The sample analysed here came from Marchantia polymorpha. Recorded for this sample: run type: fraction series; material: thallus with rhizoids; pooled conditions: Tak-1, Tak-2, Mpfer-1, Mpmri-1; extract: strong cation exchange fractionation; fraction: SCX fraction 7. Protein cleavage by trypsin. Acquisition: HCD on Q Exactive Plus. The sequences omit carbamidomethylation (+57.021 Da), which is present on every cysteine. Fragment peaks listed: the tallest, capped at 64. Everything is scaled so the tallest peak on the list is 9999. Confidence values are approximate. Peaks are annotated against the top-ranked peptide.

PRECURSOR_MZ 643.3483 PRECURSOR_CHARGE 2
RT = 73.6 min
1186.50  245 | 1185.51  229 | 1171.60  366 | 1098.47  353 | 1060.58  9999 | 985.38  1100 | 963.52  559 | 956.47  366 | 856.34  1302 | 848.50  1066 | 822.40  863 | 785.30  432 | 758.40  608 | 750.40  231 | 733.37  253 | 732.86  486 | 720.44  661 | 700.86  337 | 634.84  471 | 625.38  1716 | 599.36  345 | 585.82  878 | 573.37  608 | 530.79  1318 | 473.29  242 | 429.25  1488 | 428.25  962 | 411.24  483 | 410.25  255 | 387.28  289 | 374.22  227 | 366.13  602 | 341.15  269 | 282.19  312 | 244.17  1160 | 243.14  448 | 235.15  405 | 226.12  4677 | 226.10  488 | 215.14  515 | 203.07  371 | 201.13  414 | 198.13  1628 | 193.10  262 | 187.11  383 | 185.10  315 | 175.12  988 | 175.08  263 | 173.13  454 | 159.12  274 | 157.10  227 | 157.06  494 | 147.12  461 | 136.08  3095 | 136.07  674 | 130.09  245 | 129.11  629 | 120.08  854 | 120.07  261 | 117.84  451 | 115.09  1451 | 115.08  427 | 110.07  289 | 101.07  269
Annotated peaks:
b2	226.12
y3	387.28
y9²⁺	530.79
y5	573.37
y10-H2O²⁺	585.82
p-NH3²⁺	634.84
y6	720.44
y7	848.50
y8	963.52
y9	1060.58
y10-NH3	1171.60
First choice: PQPDQFSVLVR (secure, 99%)
Chemical formula: C58H92N16O17; Precursor error: -0.5 ppm; Explained intensity: 40%; Cleavages seen: 6 of 10